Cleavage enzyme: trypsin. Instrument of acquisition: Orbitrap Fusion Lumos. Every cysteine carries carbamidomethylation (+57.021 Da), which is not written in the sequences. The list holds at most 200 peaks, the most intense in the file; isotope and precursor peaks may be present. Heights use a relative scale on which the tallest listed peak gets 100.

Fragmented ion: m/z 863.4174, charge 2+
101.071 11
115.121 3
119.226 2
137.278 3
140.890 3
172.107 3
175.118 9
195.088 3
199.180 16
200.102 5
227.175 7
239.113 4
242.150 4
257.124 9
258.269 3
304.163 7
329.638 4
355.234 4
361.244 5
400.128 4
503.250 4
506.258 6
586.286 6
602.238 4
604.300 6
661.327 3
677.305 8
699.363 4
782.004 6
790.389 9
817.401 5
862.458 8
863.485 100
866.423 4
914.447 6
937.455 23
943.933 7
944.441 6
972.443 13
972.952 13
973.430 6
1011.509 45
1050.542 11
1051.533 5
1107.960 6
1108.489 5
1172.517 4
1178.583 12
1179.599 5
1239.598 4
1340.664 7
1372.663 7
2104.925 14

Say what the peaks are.
101.071 imm. Q | 172.107 a2 | 175.118 y1 | 200.102 b2 | 239.113 b3-H2O | 257.124 b3 | 304.163 y2 | 506.258 y9++ | 602.238 b6 | 817.401 y7 | 914.447 y8 | 1011.509 y9 | 1340.664 y12

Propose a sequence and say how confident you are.
AQGETDLPPGVLEDER
ID confidence: firm, 99%
Runners-up: none

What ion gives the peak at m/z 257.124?
You are looking at b3 at m/z 257.124, which corresponds to the first 3 residues (AQG), charge 1+.

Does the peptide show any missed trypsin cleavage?
There are none.

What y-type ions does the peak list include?
y1, y2, y7, y8, y9 and y12.

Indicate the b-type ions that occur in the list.
b2, b3 and b6.